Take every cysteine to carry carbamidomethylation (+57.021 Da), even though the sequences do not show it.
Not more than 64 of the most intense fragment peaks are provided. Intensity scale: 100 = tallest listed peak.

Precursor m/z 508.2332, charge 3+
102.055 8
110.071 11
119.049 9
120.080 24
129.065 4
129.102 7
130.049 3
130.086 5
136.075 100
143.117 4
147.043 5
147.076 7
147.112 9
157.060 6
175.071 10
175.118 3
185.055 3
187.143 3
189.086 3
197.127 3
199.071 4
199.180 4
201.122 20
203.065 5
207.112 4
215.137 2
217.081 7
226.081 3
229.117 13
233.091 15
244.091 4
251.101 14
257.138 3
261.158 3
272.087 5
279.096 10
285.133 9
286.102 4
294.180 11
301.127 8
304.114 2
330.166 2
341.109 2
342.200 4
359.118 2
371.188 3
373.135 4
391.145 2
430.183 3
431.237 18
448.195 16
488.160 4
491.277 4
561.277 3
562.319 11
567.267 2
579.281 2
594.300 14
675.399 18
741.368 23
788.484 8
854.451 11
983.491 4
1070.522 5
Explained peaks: 147.112 y1 +K | 294.180 y2 +F | 431.237 y3 +H | 594.300 y4 +Y | 741.368 y5 +F | 371.188 y5^2 | 854.451 y6 +I | 983.491 y7 +E | 1070.522 y8 +S | 579.281 y9^2 +S | 279.096 b2 +YD | 129.102 y1-H2O | 130.086 y1-NH3 | 251.101 a2 | 147.076 internal-SS-CO | 157.060 internal-SS-H2O | 175.071 internal-SS | 185.055 internal-DS-H2O | 189.086 internal-SE-CO | 199.071 internal-SE-H2O | 203.065 internal-DS | 217.081 internal-SE | 257.138 internal-HF-CO | 261.158 internal-IF | 285.133 internal-HF | 286.102 internal-SSE-H2O | 301.127 internal-YH | 304.114 internal-SSE | 330.166 internal-SEI | 391.145 internal-SSSE | 448.195 internal-FYH | 561.277 internal-IFYH | 102.055 E immonium | 110.071 H immonium | 120.080 F immonium | 136.075 Y immonium
Leading candidate: YDSSSEIFYHFK, probability 99%
PTMs: none | Chemical formula: C72H95N15O22 | Calculated monoisotopic mass: 1521.6776 Da | Error: +0.1 ppm | Intensity explained: 69% | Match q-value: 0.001 | Protein: Small ribosomal subunit protein mS29 (DDB_G0281699, Q54TK2) | Measured neutral mass: 1521.678 Da | Order not shown by the fragments: Y1-D2

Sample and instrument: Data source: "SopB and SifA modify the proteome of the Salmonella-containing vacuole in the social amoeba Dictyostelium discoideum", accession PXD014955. Species in the dataset: Dictyostelium discoideum and Salmonella enterica subsp. enterica serovar Typhimurium str. 14028S. Enzyme used for proteolysis: trypsin. The mass spectrometer used was Q Exactive, with HCD as the fragmentation method.